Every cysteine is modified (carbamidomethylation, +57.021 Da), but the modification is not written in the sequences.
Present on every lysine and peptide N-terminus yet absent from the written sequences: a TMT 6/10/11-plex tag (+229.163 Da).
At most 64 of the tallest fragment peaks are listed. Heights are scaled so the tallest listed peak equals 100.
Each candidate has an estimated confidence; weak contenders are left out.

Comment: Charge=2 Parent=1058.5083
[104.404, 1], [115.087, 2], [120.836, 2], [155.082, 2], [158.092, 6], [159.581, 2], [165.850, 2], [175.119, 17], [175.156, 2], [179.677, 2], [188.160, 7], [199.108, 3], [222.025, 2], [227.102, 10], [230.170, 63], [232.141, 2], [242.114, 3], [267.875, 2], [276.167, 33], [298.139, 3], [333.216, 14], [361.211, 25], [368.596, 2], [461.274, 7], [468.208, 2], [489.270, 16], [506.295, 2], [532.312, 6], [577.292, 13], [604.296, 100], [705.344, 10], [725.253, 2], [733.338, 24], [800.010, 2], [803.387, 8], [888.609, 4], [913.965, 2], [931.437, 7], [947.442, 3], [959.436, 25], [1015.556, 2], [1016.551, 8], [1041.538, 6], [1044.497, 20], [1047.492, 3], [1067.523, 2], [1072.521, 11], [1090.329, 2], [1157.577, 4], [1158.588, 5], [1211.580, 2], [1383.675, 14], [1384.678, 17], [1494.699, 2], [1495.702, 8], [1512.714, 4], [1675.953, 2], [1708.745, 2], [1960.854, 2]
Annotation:
175.119 → y1
276.167 → y2
577.292 → y5
803.387 → y7
947.442 → y9
1044.497 → y10
1157.577 → y11
1383.675 → y13
1512.714 → y14
361.211 → b1
489.270 → b2
604.296 → b3
733.338 → b4
959.436 → b6
1072.521 → b7
158.092 → y1-NH3
1494.699 → y14-H2O
1495.702 → y14-NH3
333.216 → a1
461.274 → a2
705.344 → a4
931.437 → a6
155.082 → internal PG
199.108 → internal EP-CO
227.102 → internal EP
242.114 → internal PGS
298.139 → internal PEA
468.208 → internal PGSPE
230.170 → cleaved tag
1158.588 → y11 M+1
1384.678 → y13 M+1
Peptide: MQDEPELPGSPEATETR
How sure: very high
Theoretical neutral mass: 2114.9993 Da; Precursor mass error: +1.3 ppm; Share of listed intensity explained: 86%; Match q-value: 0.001; Source protein: Junctional sarcoplasmic reticulum protein 1 (Jsrp1, Q3MI48); Protein positions: 201-217; Measured neutral mass: 2115.002 Da

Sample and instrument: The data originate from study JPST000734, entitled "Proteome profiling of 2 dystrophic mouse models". The sample derives from Mus musculus. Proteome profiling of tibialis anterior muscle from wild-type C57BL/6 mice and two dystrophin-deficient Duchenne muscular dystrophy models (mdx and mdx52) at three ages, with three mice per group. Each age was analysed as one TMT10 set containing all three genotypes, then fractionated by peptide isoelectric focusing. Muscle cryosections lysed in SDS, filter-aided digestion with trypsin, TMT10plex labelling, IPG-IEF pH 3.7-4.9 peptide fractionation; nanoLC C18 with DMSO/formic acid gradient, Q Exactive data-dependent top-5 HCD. Recorded for this sample: strain: C57BL/6 background; material: tibialis anterior muscle; health: mixed: healthy and Duchenne muscular dystrophy models; multiplexed genotypes: wild type, mdx, mdx52 (3 mice each); fraction: IEF fraction 09. Enzyme: trypsin. The measurements used Q Exactive as the mass spectrometer and HCD for fragmentation.